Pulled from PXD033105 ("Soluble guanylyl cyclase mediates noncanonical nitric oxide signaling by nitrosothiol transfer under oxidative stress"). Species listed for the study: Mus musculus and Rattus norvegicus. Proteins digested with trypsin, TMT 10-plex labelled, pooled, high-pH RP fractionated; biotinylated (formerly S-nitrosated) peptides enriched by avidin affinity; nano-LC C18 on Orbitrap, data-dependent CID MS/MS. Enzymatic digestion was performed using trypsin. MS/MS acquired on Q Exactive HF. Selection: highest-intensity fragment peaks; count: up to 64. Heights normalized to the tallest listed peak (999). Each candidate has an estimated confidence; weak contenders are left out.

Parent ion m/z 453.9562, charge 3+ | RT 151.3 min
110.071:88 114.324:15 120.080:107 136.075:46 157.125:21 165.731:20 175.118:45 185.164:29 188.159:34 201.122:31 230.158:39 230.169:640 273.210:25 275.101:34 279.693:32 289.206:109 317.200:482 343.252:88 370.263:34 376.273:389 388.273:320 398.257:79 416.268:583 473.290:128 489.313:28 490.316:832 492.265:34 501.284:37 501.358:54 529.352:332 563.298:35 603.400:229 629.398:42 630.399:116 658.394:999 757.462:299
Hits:
1) (tmt)-SVLEVINK(tmt) (prob. 0.99)
Chemical formula: C56[13C]8H112N12[15N]2O17; Calculated monoisotopic mass: 1358.8539 Da; Mass error: -5.2 ppm; Explained intensity: 87%; Bonds covered: 7 of 7; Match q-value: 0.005
Assignments: 658.394 is b4; 490.316 is y2; 230.169 is intact tag; 416.268 is b2; 317.200 is b1; 376.273 is y1; 529.352 is b3; 388.273 is a2; 757.462 is b5; 603.400 is y3; 473.290 is y2-NH3; 630.399 is a4; 289.206 is a1; 398.257 is b2-H2O; 501.358 is a3